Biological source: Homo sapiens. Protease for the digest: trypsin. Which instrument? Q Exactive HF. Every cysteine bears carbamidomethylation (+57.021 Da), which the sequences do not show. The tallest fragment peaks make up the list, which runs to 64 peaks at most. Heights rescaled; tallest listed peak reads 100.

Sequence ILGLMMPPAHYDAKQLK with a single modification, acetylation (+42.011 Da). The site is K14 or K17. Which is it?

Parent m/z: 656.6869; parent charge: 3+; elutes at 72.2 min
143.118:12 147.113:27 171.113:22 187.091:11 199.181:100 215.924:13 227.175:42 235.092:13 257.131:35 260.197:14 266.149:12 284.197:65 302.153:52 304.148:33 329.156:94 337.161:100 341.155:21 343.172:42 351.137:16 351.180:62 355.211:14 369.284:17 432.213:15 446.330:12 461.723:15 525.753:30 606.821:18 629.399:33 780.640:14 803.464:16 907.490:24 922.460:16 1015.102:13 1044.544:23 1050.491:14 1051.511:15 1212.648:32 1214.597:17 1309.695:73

The modification is located at K14, i.e. ILGLMMPPAHYDAK(+42.01)QLK. Localization to K14 is in line with y1 at 147.113 and y2 at 260.197; localization to K17 is not.

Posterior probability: 99%
Assignments: {"199.181": "a2", "1309.695": "y11", "284.197": "b3", "302.153": "internal-GLM", "227.175": "b2", "629.399": "y5", "1212.648": "y10", "147.113": "y1", "907.490": "y7", "1044.544": "y8", "606.821": "y10^2", "260.197": "y2", "266.149": "internal-PPA", "143.118": "imm(K(ac))"}